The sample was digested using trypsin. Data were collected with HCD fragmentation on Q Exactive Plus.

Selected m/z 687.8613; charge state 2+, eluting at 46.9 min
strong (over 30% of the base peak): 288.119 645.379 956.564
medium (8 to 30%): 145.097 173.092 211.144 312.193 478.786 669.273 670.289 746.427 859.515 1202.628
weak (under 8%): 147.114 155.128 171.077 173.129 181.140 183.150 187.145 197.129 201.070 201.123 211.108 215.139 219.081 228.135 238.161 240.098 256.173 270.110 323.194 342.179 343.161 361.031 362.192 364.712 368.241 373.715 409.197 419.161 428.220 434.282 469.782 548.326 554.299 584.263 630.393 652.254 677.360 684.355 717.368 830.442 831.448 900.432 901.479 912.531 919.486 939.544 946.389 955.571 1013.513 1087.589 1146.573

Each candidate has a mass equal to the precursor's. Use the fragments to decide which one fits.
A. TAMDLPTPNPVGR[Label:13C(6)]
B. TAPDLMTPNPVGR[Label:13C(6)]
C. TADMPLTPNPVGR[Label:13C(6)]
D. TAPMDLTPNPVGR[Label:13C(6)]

C, which is TADMPLTPNPVGR[Label:13C(6)].

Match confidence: 0.99
Interpreted peaks: a2 145.097; b2 173.092; y1 181.140; int(PL-CO) 183.150; int(LT-CO) 187.145; int(PV) 197.129; int(PL) 211.144; int(LT) 215.139; y2 238.161; b3-H2O 270.110; b3 288.119; int(PLT) 312.193; y6++ 323.194; y7-H2O++ 364.712; y7++ 373.715; b4 419.161; y4 434.282; y9-H2O++ 469.782; y9++ 478.786; y5 548.326; y6 645.379; y7 746.427; y8 859.515; y9-NH3 939.544; y9 956.564; y11 1202.628